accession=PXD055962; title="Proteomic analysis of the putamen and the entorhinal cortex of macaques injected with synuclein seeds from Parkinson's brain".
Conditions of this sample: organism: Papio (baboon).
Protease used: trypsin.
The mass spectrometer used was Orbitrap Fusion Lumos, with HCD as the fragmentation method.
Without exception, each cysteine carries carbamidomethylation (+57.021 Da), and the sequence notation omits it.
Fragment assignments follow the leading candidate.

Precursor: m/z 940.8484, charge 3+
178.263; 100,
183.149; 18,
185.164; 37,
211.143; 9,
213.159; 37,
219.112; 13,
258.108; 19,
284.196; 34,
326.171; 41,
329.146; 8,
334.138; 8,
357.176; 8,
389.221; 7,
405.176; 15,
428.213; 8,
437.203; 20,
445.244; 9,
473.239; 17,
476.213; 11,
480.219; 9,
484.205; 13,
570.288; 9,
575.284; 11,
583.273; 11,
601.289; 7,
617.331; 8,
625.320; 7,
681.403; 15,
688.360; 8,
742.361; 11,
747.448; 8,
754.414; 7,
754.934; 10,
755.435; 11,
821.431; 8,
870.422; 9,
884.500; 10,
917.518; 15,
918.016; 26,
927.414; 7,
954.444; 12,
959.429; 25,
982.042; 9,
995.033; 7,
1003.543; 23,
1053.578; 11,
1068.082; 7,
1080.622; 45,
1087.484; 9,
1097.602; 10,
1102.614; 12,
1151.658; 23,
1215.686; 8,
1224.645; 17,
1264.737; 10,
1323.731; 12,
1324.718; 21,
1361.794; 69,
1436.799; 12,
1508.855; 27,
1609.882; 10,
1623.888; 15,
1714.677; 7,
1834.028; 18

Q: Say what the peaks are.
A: 1361.794: y13, 1080.622: y10, 326.171: int VEP, 185.164: a2, 213.159: b2, 284.196: b3, 1508.855: y14, 918.016: y17^2+ isotope, 1151.658: y11, 258.108: int ADA, 1834.028: y17, 473.239: int PIDF, 917.518: y17^2+, 405.176: int AFAD, 681.403: y13^2+, 1623.888: y15, 1102.614: y21^2+, 755.435: y14^2+ isotope, 884.500: y8, 1264.737: y12, 754.934: y14^2+, 982.042: y18^2+, 570.288: int PIDFP, 334.138: int FAD, 617.331: b6, 688.360: b7, 329.146: int ADAA, 357.176: int DAAV, 747.448: y7, 389.221: int VAFA

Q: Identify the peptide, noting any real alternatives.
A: IVAFADAAVEPIDFPIAPVHAVSMVLK
Confidence: almost certain, 99%